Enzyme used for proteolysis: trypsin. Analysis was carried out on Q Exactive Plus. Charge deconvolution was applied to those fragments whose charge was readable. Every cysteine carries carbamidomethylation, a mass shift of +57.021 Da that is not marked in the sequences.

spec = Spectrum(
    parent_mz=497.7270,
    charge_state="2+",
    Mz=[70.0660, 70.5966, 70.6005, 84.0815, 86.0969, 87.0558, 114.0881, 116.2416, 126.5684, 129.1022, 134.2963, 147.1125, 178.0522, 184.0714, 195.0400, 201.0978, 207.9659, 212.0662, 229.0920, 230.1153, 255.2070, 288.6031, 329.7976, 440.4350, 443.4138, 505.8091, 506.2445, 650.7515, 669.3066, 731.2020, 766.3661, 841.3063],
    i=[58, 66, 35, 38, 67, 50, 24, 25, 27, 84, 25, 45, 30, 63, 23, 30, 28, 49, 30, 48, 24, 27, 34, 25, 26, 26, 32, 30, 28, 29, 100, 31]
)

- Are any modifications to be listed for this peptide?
  No modification to report.

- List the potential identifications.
  NNPYTEEK
Certainty: 0.99

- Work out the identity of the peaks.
  imm. P	70.0660
imm. K-NH3	84.0815
a_1	87.0558
y_1-H2O	129.1022
y_1	147.1125
a_2	201.0978
b_2-NH3	212.0662
b_2	229.0920
y_4	506.2445
y_5	669.3066
y_6	766.3661